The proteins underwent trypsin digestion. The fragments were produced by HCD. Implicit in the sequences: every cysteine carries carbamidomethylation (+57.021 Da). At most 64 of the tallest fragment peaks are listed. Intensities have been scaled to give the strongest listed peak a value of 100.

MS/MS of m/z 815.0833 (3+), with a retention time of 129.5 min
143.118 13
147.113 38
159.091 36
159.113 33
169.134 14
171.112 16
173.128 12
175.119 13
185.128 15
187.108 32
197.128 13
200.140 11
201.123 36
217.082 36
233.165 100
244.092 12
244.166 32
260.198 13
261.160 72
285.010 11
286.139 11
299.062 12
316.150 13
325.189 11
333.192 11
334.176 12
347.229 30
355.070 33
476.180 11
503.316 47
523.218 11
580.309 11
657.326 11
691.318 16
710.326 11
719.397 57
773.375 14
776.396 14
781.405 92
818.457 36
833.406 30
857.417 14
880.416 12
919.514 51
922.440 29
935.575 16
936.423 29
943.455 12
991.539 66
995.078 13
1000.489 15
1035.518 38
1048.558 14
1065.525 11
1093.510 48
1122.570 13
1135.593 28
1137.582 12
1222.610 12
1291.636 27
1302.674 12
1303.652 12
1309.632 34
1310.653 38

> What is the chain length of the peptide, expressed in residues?
It has 23 residues.

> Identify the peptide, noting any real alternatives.
SVFLM[Oxidation]DVNLVSSSETVTDGVSLK (confidence 99%)

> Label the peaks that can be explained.
- y1, 147.113
- a2, 159.113
- b2, 187.108
- y2, 260.198
- internal VTD, 316.150
- b3, 334.176
- y3, 347.229
- internal M[Oxidation]DVN, 476.180
- y5, 503.316
- internal FLM[Oxidation]D, 523.218
- b6-18, 691.318
- y7, 719.397
- y8, 818.457
- y9, 919.514
- b8, 922.440
- b9, 1035.518
- y10, 1048.558
- y11, 1135.593
- y12, 1222.610
- b12-17, 1291.636
- y13, 1309.632

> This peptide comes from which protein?
Fimbrial assembly protein (B9G79_14195, A0A1Z3NB10, Bdellovibrio bacteriovorus), residues 168 to 190.

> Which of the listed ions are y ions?
y1, y2, y3, y5, y7, y8, y9, y10, y11, y12 and y13.